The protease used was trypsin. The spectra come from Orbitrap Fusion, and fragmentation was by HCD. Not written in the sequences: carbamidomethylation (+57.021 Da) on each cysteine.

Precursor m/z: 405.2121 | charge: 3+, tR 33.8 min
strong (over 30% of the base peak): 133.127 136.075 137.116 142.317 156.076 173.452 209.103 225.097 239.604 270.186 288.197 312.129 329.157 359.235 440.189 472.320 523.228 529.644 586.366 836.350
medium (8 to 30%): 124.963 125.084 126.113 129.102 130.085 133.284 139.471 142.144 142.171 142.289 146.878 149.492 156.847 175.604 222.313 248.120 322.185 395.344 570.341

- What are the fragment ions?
  y(2)+ +HK(+4) = 288.197 | y(3)+ +A = 359.235 | y(4)+ +L = 472.320 | y(5)+ +N = 586.366 | b(2)+ +HS = 225.097 | b(3)+ +S = 312.129 | b(4)+ +Q = 440.189 | y(1)-H2O+ = 133.127 | y(2)-H2O+ = 270.186 | b(5)-H2O+ = 523.228 | int. LAH = 322.185

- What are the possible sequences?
  HSSQTSNLAHK(+4) (99%)

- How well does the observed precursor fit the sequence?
  -0.4 ppm, based on a calculated m/z of 405.2122.